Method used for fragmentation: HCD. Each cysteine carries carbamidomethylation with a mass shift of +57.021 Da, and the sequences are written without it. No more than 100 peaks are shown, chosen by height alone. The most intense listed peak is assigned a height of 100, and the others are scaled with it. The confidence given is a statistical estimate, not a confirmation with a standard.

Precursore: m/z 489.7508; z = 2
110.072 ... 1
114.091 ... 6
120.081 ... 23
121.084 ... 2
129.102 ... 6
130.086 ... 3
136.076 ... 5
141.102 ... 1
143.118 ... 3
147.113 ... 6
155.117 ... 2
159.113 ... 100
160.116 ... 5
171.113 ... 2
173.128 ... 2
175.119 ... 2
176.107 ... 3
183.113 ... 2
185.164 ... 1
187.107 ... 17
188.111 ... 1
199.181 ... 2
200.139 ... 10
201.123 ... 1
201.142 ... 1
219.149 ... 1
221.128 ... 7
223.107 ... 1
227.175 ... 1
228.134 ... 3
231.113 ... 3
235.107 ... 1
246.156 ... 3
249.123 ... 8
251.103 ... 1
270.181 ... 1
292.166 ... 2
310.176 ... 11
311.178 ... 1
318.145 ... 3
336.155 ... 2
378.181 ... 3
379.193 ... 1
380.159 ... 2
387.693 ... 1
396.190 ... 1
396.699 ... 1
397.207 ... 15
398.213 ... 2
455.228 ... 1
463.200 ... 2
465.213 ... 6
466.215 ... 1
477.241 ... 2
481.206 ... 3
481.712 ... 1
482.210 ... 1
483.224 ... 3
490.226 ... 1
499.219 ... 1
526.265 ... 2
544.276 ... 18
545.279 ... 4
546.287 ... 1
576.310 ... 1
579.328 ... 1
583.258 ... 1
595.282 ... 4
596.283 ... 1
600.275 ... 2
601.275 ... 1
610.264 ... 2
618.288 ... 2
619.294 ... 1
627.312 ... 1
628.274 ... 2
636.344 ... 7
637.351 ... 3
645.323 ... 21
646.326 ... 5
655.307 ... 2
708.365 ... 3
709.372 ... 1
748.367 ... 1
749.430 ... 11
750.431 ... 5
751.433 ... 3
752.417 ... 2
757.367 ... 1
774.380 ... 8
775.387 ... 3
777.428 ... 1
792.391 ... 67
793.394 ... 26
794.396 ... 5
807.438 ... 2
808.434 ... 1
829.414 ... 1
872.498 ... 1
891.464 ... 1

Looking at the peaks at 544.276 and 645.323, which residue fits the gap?
They sit 101.047 apart, and that matches threonine (T) (residue mass 101.048).

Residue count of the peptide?
The peptide is 8 residues long.

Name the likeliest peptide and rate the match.
SVFTFSYK, 99%

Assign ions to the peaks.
{"159.113": "a2", "792.391": "y6", "793.394": "y6 iso1", "120.081": "imm(F)", "645.323": "y5", "544.276": "y4", "187.107": "b2", "397.207": "y3", "310.176": "y2", "774.380": "y6-H2O", "249.123": "internal FT", "221.128": "internal FT-CO", "147.113": "y1", "129.102": "y1-H2O", "136.076": "imm(Y)", "646.326": "y5 iso1", "794.396": "y6 iso2", "160.116": "a2 iso1", "545.279": "y4 iso1", "378.181": "internal FTF-H2O", "318.145": "internal TFS-H2O", "231.113": "internal FT-H2O", "130.086": "y1-NH3", "775.387": "y6-H2O iso1", "483.224": "internal FTFS", "121.084": "imm(F) iso1", "398.213": "y3 iso1", "336.155": "internal TFS", "526.265": "y4-H2O", "292.166": "y2-H2O", "223.107": "internal SY-CO", "627.312": "y5-H2O", "379.193": "y3-H2O", "311.178": "y2 iso1", "235.107": "internal FS", "188.111": "b2 iso1", "396.699": "y6++", "387.693": "y6-H2O++", "891.464": "y7", "396.190": "internal FTF", "499.219": "internal TFSY", "546.287": "y4 iso2", "251.103": "internal SY"}

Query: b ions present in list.
b2.

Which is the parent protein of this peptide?
3 beta-hydroxysteroid dehydrogenase/Delta 5-->4-isomerase type 1 (HSD3B1, P14060), residues 325 to 332 (other genes whose proteins hold it: 1).

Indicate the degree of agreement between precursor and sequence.
Calc. m/z 489.7502, error +1.2 ppm.

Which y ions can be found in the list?
y1, y2, y3, y4, y5, y6 and y7.